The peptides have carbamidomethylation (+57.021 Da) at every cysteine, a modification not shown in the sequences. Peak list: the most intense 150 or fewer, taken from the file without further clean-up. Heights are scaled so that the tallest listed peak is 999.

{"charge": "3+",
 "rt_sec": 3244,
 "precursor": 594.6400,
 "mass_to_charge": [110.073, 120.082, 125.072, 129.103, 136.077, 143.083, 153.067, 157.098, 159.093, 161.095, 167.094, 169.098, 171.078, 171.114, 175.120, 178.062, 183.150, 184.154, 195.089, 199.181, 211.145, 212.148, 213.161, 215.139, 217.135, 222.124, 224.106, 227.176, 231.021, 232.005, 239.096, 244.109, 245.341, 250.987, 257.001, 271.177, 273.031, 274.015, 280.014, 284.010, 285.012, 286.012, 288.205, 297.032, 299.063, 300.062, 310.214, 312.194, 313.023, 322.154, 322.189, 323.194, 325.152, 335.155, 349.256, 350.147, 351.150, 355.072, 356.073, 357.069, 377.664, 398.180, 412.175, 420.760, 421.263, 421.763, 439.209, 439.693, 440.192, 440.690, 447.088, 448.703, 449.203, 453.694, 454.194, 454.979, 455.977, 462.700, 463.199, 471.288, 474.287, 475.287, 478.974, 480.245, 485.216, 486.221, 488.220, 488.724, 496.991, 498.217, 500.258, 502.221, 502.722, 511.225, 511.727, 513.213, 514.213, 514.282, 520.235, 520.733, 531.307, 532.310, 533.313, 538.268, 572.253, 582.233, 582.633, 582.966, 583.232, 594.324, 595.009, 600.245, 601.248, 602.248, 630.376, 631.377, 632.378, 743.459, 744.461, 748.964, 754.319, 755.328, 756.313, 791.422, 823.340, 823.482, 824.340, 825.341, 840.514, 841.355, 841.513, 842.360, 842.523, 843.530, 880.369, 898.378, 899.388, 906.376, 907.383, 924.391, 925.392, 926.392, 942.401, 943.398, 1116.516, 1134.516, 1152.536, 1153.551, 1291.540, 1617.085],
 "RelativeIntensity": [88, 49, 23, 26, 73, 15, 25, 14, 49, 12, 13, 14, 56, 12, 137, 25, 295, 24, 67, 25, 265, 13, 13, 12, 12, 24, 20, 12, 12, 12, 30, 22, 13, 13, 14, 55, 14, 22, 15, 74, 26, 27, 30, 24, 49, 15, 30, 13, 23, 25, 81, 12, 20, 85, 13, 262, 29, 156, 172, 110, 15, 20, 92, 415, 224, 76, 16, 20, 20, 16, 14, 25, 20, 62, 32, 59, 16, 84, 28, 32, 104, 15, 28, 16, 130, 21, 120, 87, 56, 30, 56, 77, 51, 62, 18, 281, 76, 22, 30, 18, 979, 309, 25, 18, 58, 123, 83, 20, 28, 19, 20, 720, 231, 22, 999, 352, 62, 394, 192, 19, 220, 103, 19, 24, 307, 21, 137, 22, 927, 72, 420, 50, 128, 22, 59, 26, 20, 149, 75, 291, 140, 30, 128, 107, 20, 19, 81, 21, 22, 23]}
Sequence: [Gln->pyro-Glu]-QTHYSPGSTPLVGWLR
Estimated probability: 99%
Mods: cyclisation to pyroglutamate on the N-terminus; Error: +4.8 ppm; Share of listed intensity explained: 79%; Bond coverage: 12 of 15; Source protein: Snurportin-1 (SNUPN, O95149); Residues: 263-278; Measured neutral mass: 1780.898 Da; Residues the ladder does not order: Q1-H3, P6-G7
Fragment assignments:
m/z 175.120: y1 +R
m/z 288.205: y2 +L
m/z 474.287: y3 +W
m/z 531.307: y4 +G
m/z 630.376: y5 +V
m/z 743.459: y6 +L
m/z 840.514: y7 +P
m/z 420.760: y7^2
m/z 471.288: y8^2 +T
m/z 350.147: b3 +[Gln->pyro-Glu]-QTH
m/z 513.213: b4 +Y
m/z 600.245: b5 +S
m/z 754.319: b7 +PG
m/z 377.664: b7^2
m/z 841.355: b8 +S
m/z 942.401: b9 +T
m/z 520.235: b10^2 +P
m/z 1152.536: b11 +L
m/z 271.177: y2-NH3
m/z 514.282: y4-NH3
m/z 823.482: y7-NH3
m/z 582.233: b5-H2O
m/z 823.340: b8-H2O
m/z 412.175: b8-H2O^2
m/z 924.391: b9-H2O
m/z 462.700: b9-H2O^2
m/z 511.225: b10-H2O^2
m/z 322.154: a3
m/z 485.216: a4
m/z 572.253: a5
m/z 129.103: internal VG-CO
m/z 157.098: internal VG
m/z 183.150: internal PL-CO
m/z 211.145: internal PL
m/z 213.161: internal LV
m/z 244.109: internal GW
m/z 310.214: internal PLV
m/z 312.194: internal TPL
m/z 110.073: imm. H
m/z 136.077: imm. Y
m/z 159.093: imm. W
m/z 184.154: internal PL-CO 13C
m/z 212.148: internal PL 13C
m/z 351.150: b3 13C
m/z 421.263: y7^2 13C
m/z 421.763: y7^2 13C2
m/z 463.199: b9-H2O^2 13C
m/z 475.287: y3 13C
m/z 486.221: a4 13C
m/z 511.727: b10-H2O^2 13C
m/z 514.213: b4 13C
m/z 520.733: b10^2 13C
m/z 532.310: y4 13C
m/z 533.313: y4 13C2
m/z 583.232: b5-H2O 13C
m/z 601.248: b5 13C
m/z 602.248: b5 13C2
m/z 631.377: y5 13C
m/z 632.378: y5 13C2
m/z 744.461: y6 13C
m/z 755.328: b7 13C
m/z 824.340: b8-H2O 13C
m/z 825.341: b8-H2O 13C2
m/z 841.513: y7 13C
m/z 842.360: b8 13C
m/z 842.523: y7 13C2
m/z 843.530: y7 13C3
m/z 925.392: b9-H2O 13C
m/z 926.392: b9-H2O 13C2
m/z 943.398: b9 13C

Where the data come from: The sample analysed here came from Homo sapiens. Proteins were proteolysed with trypsin. Ions fragmented via HCD.